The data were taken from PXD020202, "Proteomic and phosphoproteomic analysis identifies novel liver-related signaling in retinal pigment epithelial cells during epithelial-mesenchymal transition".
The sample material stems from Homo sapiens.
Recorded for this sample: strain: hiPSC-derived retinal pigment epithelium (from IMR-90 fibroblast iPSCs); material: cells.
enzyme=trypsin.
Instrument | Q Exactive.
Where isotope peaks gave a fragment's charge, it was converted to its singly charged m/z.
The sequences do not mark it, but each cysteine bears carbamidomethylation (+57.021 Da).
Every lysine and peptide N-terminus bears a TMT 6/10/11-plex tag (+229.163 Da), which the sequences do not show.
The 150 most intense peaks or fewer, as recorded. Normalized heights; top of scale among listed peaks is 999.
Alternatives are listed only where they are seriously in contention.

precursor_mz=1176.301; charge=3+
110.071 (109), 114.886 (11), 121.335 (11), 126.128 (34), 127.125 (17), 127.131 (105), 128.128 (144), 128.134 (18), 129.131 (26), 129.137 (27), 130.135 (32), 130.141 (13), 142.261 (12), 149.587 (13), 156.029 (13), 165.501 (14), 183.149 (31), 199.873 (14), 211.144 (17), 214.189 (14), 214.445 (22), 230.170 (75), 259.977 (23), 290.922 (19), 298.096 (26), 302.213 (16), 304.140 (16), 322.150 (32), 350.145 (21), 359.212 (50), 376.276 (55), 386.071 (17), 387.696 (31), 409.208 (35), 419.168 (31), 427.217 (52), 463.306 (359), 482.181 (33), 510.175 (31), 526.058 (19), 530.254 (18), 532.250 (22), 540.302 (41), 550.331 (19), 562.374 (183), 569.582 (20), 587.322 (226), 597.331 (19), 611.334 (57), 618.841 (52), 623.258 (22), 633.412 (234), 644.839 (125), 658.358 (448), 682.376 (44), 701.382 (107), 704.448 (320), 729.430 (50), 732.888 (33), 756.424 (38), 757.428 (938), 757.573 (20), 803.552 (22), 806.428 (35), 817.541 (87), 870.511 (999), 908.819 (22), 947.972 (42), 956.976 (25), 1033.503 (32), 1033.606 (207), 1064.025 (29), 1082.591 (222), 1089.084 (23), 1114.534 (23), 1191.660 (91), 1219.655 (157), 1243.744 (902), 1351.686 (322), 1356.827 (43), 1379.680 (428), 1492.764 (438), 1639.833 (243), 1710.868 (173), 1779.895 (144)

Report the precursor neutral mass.
3525.881 Da, from (m/z − 1.00728) × 3.

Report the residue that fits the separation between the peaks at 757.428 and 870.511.
A gap of 113.083 fits leucine or isoleucine (L/I), residue mass 113.084.

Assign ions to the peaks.
b6 870.51
b5 757.43
y10 1243.74
b4 658.36
b11 1492.76
b10 1379.68
y2 463.31
a10 1351.69
y5 704.45
b12 1639.83
y4 633.41
b3 587.32
b8 1082.59
y8 1033.61
y3 562.37
b13 1710.87
b9 1219.66
reporter 128.13
b14-H2O 1779.90
Imm-H 110.07
reporter 127.13
a9 1191.66
y6 817.54
tag ion 230.17
int PISEIA 611.33
y1 376.28
int PISE 427.22
b1 359.21
a5 729.43
y11 1356.83
int PISEI 540.30
reporter 126.13
reporter 130.14
int PDHC 510.18
int IP-CO 183.15
reporter 129.14
int HC 298.10
reporter 129.13
int PDHCI 623.26
int PDH 350.15
reporter 128.13
int IP 211.14
reporter 127.13
reporter 130.14

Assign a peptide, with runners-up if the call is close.
EVEAVIPDHCIFASNTSALPISEIAAVSK
How sure: high

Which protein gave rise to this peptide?
Trifunctional enzyme subunit alpha, mitochondrial (HADHA, P40939), residues 461 to 489.

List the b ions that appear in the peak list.
b1, b3, b4, b5, b6, b8, b9, b10, b11, b12 and b13.